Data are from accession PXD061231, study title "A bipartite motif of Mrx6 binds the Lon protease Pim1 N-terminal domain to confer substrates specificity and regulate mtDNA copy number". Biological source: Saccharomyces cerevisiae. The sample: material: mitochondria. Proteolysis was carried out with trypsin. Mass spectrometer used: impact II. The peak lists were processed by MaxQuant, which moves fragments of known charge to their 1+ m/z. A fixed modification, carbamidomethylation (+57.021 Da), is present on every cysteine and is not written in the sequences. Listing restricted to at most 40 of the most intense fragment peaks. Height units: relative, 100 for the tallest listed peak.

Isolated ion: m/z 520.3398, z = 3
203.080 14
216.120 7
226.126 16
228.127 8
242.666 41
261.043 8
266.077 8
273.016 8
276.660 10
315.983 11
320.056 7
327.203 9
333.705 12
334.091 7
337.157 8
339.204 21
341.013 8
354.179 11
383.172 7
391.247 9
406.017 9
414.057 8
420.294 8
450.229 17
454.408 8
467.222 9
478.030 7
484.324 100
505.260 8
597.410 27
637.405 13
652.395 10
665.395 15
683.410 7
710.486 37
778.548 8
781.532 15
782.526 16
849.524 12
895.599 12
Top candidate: VVQPQLLALLPIVR
Match confidence: very likely, 90%
Lower-ranked matches: none
Formula: C74H131N19O17
Mass error: +0.3 ppm
Share of listed intensity explained: 52%
Bonds covered: 6 of 13
Observed mass: 1557.998 Da
Residues whose order the peaks leave open: V1-Q3, P4-L6, P11-R14
Labelled peaks: 484.32 (y4); 242.67 (y4++); 597.41 (y5); 710.49 (y6); 781.53 (y7); 327.20 (b3); 665.40 (b6); 849.52 (b8); 637.41 (a6); 339.20 (int PQL); 354.18 (int QPQ)